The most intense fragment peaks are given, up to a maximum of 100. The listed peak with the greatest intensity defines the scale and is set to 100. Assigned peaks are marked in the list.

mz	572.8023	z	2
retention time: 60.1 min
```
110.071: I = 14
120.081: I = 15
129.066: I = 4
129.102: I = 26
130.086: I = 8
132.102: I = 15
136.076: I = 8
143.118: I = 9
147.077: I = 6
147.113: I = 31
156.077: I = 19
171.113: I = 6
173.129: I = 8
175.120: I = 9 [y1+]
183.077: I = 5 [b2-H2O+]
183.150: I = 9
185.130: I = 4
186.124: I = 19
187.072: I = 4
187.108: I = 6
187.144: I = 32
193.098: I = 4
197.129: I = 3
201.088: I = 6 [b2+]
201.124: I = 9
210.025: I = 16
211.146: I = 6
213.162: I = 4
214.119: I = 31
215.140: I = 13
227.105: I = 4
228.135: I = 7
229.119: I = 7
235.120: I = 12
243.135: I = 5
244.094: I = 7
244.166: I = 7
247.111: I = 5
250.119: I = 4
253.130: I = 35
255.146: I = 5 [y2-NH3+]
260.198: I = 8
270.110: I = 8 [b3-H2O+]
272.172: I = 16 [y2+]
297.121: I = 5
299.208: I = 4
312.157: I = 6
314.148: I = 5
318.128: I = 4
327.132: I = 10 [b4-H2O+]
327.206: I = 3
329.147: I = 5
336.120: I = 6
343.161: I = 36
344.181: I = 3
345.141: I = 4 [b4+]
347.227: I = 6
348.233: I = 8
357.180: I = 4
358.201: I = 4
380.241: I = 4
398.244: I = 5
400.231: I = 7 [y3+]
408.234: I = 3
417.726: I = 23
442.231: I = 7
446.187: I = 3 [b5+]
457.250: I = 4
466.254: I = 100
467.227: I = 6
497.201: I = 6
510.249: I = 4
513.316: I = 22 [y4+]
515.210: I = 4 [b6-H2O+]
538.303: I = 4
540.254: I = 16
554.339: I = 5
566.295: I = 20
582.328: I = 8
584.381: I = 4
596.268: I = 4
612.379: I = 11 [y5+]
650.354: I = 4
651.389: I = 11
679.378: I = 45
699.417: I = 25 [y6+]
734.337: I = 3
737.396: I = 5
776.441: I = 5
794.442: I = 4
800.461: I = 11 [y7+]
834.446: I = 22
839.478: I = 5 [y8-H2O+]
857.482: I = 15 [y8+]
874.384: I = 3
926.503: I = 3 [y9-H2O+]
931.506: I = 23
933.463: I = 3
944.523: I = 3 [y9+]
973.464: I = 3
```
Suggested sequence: [Acetyl]-ASSGTSVLQPR
ID confidence: 99%
Mods: acetylation on the N-terminus | Molecular formula: C47H81N15O18 | Monoisotopic mass: 1143.5884 Da | Intensity explained: 16% | Backbone bonds with an ion: 9 of 10 | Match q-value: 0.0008 | Organism: Danio rerio

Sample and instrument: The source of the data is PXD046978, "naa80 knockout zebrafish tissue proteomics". Sampled organism(s): Danio rerio. Sample details: material: gut; genotype: wild type. Digestion protease: trypsin. Fragmentation was carried out by HCD, with Orbitrap Exploris 480 as the instrument.